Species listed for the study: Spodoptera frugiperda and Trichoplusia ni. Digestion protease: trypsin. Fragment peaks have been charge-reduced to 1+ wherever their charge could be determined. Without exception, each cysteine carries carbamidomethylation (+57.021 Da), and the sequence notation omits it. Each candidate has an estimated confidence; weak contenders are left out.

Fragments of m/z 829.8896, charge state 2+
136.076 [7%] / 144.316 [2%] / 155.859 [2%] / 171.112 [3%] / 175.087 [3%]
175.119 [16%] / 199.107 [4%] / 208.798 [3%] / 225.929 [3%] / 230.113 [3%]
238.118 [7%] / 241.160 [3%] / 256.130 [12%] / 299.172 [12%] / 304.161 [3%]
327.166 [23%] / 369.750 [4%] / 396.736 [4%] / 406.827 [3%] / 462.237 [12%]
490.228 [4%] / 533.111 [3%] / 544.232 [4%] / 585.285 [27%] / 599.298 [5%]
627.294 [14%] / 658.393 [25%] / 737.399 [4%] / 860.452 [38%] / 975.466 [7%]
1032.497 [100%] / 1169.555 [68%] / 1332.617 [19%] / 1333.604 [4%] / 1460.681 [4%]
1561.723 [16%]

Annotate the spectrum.
y1 +R at 175.119 | y2 +E at 304.161 | y5 +LQL at 658.393 | y7 +SD at 860.452 | y8 +D at 975.466 | y9 +G at 1032.497 | y10 +H at 1169.555 | y10^2 at 585.285 | y11 +Y at 1332.617 | y13 +GA at 1460.681 | y14 +T at 1561.723 | b2 +PT at 199.107 | b3 +G at 256.130 | b4 +A at 327.166 | b5 +Y at 490.228 | b6 +H at 627.294 | b3-18 at 238.118 | a2 at 171.112 | a4 at 299.172 | a5 at 462.237 | a6 at 599.298 | int(TGA) at 230.113 | Y immonium at 136.076

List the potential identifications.
  PTGAYHGDSDLQLER: high, 99%

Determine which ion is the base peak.
The peak at m/z 1032.497 is assigned to y9, which represents the last 9 residues (GDSDLQLER), charge 1+.

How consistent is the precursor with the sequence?
The calculated m/z comes out at 829.8921, for an error of -3.0 ppm.

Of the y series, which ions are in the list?
y1, y2, y5, y7, y8, y9, y10, y11, y13 and y14.

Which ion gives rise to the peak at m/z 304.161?
What appears at m/z 304.161 is y2, namely the last 2 residues (ER), charge 1+.